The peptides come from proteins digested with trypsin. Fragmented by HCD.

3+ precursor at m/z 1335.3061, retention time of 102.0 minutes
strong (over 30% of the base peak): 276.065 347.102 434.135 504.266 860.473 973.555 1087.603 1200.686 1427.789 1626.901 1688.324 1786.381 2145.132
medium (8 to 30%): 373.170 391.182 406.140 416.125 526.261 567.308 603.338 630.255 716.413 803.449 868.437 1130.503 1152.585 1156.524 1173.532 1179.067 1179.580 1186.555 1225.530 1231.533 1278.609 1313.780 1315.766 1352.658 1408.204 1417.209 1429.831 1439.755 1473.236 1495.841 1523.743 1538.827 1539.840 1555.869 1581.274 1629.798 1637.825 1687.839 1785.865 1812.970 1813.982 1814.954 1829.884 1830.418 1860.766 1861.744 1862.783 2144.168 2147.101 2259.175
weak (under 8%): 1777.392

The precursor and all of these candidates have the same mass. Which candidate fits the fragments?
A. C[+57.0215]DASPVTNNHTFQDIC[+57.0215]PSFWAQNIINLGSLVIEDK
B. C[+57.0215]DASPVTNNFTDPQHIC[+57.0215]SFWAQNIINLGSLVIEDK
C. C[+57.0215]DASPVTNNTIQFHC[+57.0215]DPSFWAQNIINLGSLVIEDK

Best fit: C

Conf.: 0.99
Fragment matches: 1200.69 -> y11, 1087.60 -> y10, 860.47 -> y8, 347.10 -> b3, 504.27 -> y4, 1786.38 -> y31++ isotope, 276.07 -> b2, 434.14 -> b4, 1427.79 -> y13, 1626.90 -> y15, 973.56 -> y9, 603.34 -> y5, 416.13 -> b4-H2O, 1313.78 -> y12, 1555.87 -> y14, 373.17 -> y3-H2O, 2144.17 -> y19, 391.18 -> y3, 1813.98 -> y16 isotope, 630.26 -> b6, 1860.77 -> b16, 1785.87 -> y31++, 803.45 -> y7, 1812.97 -> y16, 716.41 -> y6, 1539.84 -> y14-NH3 isotope, 406.14 -> a4, 1173.53 -> b11, 1687.84 -> y29++, 1538.83 -> y14-NH3, 526.26 -> internal PVTNN, 1278.61 -> y22++, 2259.18 -> y20, 1777.39 -> y31-NH3++